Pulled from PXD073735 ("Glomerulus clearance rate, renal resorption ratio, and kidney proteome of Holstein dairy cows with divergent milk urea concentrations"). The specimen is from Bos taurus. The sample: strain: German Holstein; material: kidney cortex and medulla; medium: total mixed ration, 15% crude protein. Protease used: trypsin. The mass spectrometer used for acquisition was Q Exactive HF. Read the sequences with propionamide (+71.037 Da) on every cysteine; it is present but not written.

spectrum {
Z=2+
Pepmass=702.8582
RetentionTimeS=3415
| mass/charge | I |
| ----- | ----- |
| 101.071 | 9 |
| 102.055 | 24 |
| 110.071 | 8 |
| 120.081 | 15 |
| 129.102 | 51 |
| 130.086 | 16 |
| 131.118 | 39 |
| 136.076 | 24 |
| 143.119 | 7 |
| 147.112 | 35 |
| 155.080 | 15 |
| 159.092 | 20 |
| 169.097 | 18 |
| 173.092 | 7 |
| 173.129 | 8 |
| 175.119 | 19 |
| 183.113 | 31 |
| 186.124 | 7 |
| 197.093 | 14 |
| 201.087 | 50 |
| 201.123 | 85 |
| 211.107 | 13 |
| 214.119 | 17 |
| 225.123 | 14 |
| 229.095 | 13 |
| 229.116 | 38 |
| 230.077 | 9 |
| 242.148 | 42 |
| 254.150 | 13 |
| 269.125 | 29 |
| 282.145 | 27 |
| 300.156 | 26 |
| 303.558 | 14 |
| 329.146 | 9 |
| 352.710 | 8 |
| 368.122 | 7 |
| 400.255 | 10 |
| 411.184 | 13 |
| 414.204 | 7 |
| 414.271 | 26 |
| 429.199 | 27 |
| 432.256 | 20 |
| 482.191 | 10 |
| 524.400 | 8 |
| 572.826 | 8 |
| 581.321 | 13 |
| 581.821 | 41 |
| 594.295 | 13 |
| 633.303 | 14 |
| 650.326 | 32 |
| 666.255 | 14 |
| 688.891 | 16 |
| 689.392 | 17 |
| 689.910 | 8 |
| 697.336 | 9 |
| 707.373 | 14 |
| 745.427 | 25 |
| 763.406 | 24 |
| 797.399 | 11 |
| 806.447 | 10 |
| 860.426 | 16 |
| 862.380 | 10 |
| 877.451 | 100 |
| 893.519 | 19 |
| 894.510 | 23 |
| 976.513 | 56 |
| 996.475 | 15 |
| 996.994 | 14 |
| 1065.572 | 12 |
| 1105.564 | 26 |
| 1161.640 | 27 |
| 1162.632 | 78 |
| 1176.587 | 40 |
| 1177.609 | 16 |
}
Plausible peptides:
- EVAEVNLW(+31.99)GTVR [very likely, 90%]
Mass error: -1.9 ppm; Protein match: D-beta-hydroxybutyrate dehydrogenase, mitochondrial (BDH1, Q02337); Location: 163-174; Taxon: Bos taurus
Annotation: 102.055 is a_1+, 159.092 is Imm-W, 175.119 is y_1+, 201.123 is a_2+, 211.107 is b_2-H2O+, 229.116 is b_2+, 282.145 is b_3-H2O+, 300.156 is b_3+, 411.184 is b_4-H2O+, 429.199 is b_4+, 432.256 is y_4+, 633.303 is y_5-NH3+, 650.326 is y_5+, 763.406 is y_6+, 860.426 is y_7-NH3+, 877.451 is y_7+, 976.513 is y_8+, 1105.564 is y_9+, 1176.587 is y_10+